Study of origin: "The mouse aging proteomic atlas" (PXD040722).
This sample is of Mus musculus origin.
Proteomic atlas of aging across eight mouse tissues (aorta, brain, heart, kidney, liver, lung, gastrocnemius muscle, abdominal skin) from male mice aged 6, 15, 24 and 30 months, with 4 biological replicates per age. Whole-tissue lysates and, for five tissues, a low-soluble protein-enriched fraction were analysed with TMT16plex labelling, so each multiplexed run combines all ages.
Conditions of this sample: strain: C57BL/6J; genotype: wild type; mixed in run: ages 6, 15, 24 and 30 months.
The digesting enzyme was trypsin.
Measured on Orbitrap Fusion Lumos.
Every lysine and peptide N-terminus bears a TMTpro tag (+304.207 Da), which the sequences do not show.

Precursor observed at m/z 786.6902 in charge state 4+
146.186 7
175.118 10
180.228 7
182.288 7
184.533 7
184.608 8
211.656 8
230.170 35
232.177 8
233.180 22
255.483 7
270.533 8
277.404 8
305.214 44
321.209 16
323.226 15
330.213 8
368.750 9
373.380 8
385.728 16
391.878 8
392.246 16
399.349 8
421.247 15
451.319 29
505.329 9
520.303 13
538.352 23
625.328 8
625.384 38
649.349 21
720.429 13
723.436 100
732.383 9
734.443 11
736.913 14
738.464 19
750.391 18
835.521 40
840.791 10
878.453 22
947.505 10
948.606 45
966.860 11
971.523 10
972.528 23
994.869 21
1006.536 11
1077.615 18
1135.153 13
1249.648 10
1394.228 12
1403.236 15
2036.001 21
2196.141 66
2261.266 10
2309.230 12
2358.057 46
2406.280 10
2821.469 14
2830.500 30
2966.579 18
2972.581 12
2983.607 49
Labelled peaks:
451.319	y1
538.352	y2
625.384	y3
738.464	y4
835.521	y5
948.606	y6
392.246	b1
520.303	b2
649.349	b3
750.391	b4
878.453	b5
2196.141	b14
2309.230	b15
2406.280	b16
732.383	b4-H2O
305.214	whole tag
Rank 1: SQETQLGAEDRKEDLPLSSK
Confidence: 99%
Could also be: none in contention
PTMs: only the fixed ones | Elemental formula: C116[13C]21H230N30[15N]6O46 | Calculated monoisotopic mass: 3142.7292 Da | Precursor error: +0.8 ppm | Bonds covered: 11 of 19 | Source protein: Endonuclease 8-like 1 (Neil1, Q8K4Q6) | Position in protein: 300-319 | Species: Mus musculus | Precursor neutral mass: 3142.732 Da | Residues whose order the peaks leave open: L6-D14